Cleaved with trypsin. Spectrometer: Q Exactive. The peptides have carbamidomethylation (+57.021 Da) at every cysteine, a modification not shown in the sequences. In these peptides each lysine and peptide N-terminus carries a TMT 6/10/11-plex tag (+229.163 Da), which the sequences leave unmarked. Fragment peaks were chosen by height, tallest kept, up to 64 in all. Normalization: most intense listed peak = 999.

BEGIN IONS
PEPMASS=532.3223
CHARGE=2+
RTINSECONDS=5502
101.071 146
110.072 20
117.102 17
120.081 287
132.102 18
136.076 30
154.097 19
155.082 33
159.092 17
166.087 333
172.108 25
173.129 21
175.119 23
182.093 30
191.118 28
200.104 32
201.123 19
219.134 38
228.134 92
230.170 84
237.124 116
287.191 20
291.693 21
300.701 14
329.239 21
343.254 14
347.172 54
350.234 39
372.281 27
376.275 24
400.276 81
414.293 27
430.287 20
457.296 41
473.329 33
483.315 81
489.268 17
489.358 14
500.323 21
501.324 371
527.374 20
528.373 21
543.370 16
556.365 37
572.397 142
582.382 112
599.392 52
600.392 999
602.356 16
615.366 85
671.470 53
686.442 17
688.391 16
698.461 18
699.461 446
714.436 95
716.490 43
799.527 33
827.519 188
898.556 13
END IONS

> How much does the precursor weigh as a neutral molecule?
In daltons, 1062.630, from (m/z − 1.00728) × 2.

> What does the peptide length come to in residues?
A total of 8 residues.

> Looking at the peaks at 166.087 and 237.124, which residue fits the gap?
The difference is 71.037, which corresponds to alanine (A), residue mass 71.037.

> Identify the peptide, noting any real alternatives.
#1 GLTVVQAF (prob. 99%)

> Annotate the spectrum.
| m/z | ion |
|---|---|
| 101.071 | immonium Q |
| 120.081 | immonium F |
| 166.087 | y1 |
| 172.108 | int QA-CO |
| 173.129 | int TV-CO |
| 200.104 | int QA |
| 201.123 | int TV |
| 228.134 | int VQ |
| 230.170 | whole tag |
| 237.124 | y2 |
| 287.191 | b1 |
| 347.172 | y3-H2O |
| 372.281 | a2 |
| 400.276 | b2 |
| 473.329 | a3 |
| 483.315 | b3-H2O |
| 501.324 | b3 |
| 572.397 | a4 |
| 582.382 | b4-H2O |
| 600.392 | b4 |
| 671.470 | a5 |
| 699.461 | b5 |
| 799.527 | a6 |
| 827.519 | b6 |
| 898.556 | b7 |

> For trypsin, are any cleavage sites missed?
The peptide contains none.